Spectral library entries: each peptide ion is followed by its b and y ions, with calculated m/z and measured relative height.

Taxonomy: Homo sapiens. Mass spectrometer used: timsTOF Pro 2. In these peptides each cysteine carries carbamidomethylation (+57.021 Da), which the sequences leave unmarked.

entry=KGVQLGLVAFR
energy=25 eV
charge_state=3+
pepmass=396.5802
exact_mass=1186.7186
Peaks
393.224 [100] <y3>
413.251 [75] <b4>
492.293 [89] <y4>
526.335 [64] <b5>
583.356 [43] <b6>
605.377 [66] <y5>
662.398 [71] <y6>
696.440 [56] <b7>

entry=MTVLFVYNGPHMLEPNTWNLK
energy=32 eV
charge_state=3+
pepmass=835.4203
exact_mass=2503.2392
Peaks
332.164 [62] <b3>
445.248 [39] <b4>
592.316 [21] <b5>
691.385 [32] <b6>
691.848 [45] <y11++>
768.885 [78] <y13++>
907.438 [57] <y15++>
956.972 [100] <y16++>
968.491 [6] <b8>
1025.512 [36] <b9>
1030.507 [80] <y17++>
1087.049 [26] <y18++>
1136.583 [66] <y19++>

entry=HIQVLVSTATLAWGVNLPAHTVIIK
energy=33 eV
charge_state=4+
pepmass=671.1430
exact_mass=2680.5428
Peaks
373.281 [48] <y3>
439.758 [58] <b8++>
472.349 [52] <y4>
478.277 [25] <b4>
525.801 [51] <b10++>
553.340 [100] <y10++>
573.397 [49] <y5>
591.361 [72] <b5>
602.874 [22] <y11++>
631.385 [76] <y12++>
690.430 [54] <b6>
710.456 [29] <y6>
724.425 [78] <y13++>
759.943 [52] <y14++>
777.462 [28] <b7>
781.493 [65] <y7>
867.009 [52] <y16++>
878.509 [31] <b8>
878.546 [28] <y8>
949.547 [54] <b9>
991.630 [30] <y9>
996.568 [59] <y19++>
1050.594 [38] <b10>
1105.673 [51] <y10>
1234.715 [28] <b12>

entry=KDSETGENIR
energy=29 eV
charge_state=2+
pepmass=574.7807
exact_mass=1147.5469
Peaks
460.204 [72] <b4>
561.251 [86] <b5>
588.310 [94] <y5>
618.273 [100] <b6>
689.358 [25] <y6>
818.400 [54] <y7>
905.432 [62] <y8>
1020.459 [78] <y9>

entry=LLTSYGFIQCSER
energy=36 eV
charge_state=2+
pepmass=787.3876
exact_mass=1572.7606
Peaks
551.224 [100] <y4>
679.283 [72] <y5>
782.408 [74] <b7>
792.367 [93] <y6>
895.492 [96] <b8>
939.435 [26] <y7>
996.457 [52] <y8>
1023.551 [56] <b9>
1159.520 [50] <y9>
1246.552 [35] <y10>

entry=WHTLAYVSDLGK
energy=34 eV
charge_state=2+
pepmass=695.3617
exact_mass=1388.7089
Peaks
324.146 [67] <b2>
519.277 [83] <y5>
609.314 [67] <b5>
618.346 [55] <y6>
781.409 [21] <y7>
852.446 [44] <y8>
871.446 [30] <b7>
958.478 [50] <b8>
965.530 [51] <y9>
1066.578 [100] <y10>
1073.505 [65] <b9>
1186.589 [26] <b10>
1243.611 [50] <b11>

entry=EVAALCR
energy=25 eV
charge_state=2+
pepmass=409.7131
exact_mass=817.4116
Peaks
229.118 [36] <b2>
335.150 [42] <y2>
448.234 [39] <y3>
519.271 [35] <y4>
590.308 [100] <y5>

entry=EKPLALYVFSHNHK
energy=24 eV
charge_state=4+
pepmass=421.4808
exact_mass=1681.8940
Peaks
385.191 [59] <y6++>
468.282 [52] <b4>
516.257 [100] <y8++>
652.403 [47] <b6>
769.374 [30] <y6>

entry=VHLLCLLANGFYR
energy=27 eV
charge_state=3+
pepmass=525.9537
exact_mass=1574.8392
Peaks
312.170 [58] <b5++>
338.182 [34] <y2>
350.219 [29] <b3>
364.180 [74] <y6++>
463.303 [49] <b4>
485.251 [29] <y3>
542.272 [29] <y4>
623.333 [52] <b5>
656.315 [35] <y5>
727.352 [100] <y6>
736.417 [43] <b6>
840.436 [48] <y7>
849.502 [38] <b7>